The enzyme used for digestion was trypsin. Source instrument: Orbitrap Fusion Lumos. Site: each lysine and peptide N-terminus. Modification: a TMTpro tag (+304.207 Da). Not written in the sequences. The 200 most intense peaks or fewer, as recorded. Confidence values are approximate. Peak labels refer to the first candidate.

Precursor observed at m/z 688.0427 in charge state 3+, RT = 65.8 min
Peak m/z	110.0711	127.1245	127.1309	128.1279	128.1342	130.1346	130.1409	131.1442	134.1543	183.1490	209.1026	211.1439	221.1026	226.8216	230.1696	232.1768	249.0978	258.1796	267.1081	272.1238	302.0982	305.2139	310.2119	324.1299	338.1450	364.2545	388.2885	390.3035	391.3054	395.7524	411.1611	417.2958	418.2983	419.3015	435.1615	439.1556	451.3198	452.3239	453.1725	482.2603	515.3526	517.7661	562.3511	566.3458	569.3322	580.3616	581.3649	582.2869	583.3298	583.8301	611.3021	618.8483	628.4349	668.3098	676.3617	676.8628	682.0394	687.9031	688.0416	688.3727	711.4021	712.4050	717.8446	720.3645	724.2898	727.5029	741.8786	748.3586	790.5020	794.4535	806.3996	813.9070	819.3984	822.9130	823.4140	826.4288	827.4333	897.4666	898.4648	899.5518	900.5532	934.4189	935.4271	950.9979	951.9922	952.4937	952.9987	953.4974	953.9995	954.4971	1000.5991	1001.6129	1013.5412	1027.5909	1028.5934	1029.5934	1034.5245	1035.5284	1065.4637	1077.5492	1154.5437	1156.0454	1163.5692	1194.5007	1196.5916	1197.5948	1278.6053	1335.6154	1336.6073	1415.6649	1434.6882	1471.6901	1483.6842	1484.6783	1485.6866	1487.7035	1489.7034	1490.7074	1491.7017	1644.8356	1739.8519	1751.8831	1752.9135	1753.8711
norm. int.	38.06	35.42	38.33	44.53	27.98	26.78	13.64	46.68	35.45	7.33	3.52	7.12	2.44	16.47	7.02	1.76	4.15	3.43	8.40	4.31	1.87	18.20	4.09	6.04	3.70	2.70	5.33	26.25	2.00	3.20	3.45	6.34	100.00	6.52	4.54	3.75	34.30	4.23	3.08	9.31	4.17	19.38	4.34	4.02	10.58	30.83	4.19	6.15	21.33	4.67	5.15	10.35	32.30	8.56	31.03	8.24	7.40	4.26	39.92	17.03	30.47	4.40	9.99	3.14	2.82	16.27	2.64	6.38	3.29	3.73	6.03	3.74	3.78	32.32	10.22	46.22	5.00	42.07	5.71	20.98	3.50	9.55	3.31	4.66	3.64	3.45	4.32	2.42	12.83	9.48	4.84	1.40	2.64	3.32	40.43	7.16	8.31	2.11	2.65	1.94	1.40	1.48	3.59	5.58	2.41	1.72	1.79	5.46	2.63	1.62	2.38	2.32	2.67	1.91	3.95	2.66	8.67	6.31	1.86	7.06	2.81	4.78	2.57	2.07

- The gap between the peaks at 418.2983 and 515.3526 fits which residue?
  The peaks are 97.0543 apart, matching proline (P) with residue mass 97.0528.

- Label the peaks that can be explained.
  451.32 y1; 580.36 y2; 711.40 y3; 826.43 y4; 897.47 y5; 1034.52 y6; 517.77 y6^2; 1163.57 y7; 582.29 y7^2; 1278.61 y8; 1335.62 y9; 668.31 y9^2; 1434.69 y10; 717.84 y10^2; 822.91 y12^2; 418.30 b1; 515.35 b2; 628.43 b3; 727.50 b4; 899.55 b6; 1028.59 b7; 583.33 b8^2; 618.85 b9^2; 676.36 b10^2; 741.88 b11^2; 806.40 b12^2; 562.35 y2-H2O; 813.91 y12-H2O^2; 390.30 a1; 1000.60 a7; 682.04 parent-H2O^3; 688.04 parent^3; 183.15 internal PI-CO; 209.10 internal HA; 211.14 internal PI; 249.10 internal EH-H2O; 267.11 internal EH; 272.12 internal VGD; 302.10 internal GDE; 310.21 internal PIV; 324.13 internal HAD; 338.15 internal EHA; 439.16 internal GDEH; 453.17 internal DEHA; 482.26 internal PIVGD; 611.30 internal PIVGDE; 110.07 imm(H); 305.21 whole tag; 127.12 tag reporter; 127.13 tag reporter; 128.13 tag reporter; 128.13 tag reporter; 130.13 tag reporter; 130.14 tag reporter; 131.14 tag reporter; 134.15 tag reporter; 391.31 a1 M+1; 419.30 b1 M+1; 452.32 y1 M+1; 581.36 y2 M+1; 583.83 b8^2 M+1; 676.86 b10^2 M+1; 688.37 parent^3 M+1; 712.41 y3 M+1; 823.41 y12^2 M+1; 827.43 y4 M+1; 898.46 y5 M+1; 900.55 b6 M+1; 1029.59 b7 M+1; 1035.53 y6 M+1; 1336.61 y9 M+1

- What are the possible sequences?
  1) IPIVGDEHADMEK (confidence 99%)

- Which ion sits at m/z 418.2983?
  m/z 418.2983 corresponds to b1, i.e. the first residue (I), charge 1+.

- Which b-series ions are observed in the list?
  b1, b2, b3, b4, b6, b7, b8, b9, b10, b11 and b12.

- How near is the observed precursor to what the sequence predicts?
  Compared with the calculated m/z (688.0427), the error amounts to 0.0 ppm.